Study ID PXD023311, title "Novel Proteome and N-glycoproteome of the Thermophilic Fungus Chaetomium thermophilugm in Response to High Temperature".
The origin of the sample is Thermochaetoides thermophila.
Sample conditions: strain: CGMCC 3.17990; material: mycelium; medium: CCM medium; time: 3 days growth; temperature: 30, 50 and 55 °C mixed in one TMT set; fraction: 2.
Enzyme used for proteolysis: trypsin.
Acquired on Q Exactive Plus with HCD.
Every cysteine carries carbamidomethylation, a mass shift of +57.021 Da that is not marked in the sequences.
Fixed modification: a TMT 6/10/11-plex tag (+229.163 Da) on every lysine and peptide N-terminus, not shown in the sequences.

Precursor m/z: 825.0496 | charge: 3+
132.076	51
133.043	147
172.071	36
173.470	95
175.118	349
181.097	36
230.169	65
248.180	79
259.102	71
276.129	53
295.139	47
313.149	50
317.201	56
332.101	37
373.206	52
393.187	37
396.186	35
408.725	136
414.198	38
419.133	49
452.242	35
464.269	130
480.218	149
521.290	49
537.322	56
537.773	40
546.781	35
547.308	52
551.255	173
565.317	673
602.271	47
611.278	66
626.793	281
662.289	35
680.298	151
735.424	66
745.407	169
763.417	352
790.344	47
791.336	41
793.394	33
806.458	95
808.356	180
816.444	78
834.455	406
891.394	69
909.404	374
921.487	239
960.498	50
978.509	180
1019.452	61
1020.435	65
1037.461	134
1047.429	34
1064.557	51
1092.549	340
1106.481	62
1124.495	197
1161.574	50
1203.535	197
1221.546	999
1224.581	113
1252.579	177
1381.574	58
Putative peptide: SFTPTASGNCPSQTQEASW[Dioxidation]R
P(correct): 0.90
Chemical formula: C100[13C]4H158N29[15N]O38S; Theoretical neutral mass: 2472.1179 Da; Precursor error: +3.7 ppm; Intensity explained: 88%; Cleavages seen: 18 of 19; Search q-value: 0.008; Observed mass: 2472.127 Da; Residues the ladder does not order: P4-T5
Peak annotations:
- 1221.546: y_10
- 565.317: b_3
- 834.455: b_6
- 909.404: y_7
- 763.417: b_5
- 175.118: y_1
- 1092.549: b_9
- 921.487: b_7
- 1203.535: y_10-H2O
- 1124.495: y_9
- 808.356: y_6
- 978.509: b_8
- 1252.579: b_10
- 551.255: y_4
- 745.407: b_5-H2O
- 680.298: y_5
- 480.218: y_3
- 133.043: immonium C(cam)
- 1037.461: y_8
- 464.269: b_2
- 1224.581: a_10
- 806.458: a_6
- 816.444: b_6-H2O
- 259.102: int SGN
- 891.394: y_7-H2O
- 735.424: a_5
- 611.278: y_10^2+
- 1020.435: y_8-NH3
- 230.169: tag ion
- 1106.481: y_9-H2O
- 1019.452: y_8-H2O
- 1381.574: y_11
- 537.322: a_3
- 317.201: b_1
- 276.129: y_4^2+
- 547.308: b_3-H2O
- 1064.557: a_9
- 313.149: int PSQ
- 960.498: b_8-H2O
- 419.133: int SGNC
- 790.344: y_6-H2O
- 602.271: y_10-H2O^2+
- 295.139: int PSQ-H2O
- 791.336: y_6-NH3
- 414.198: int PSQT
- 393.187: y_2
- 332.101: int GNC
- 172.071: int GN
- 662.289: y_5-H2O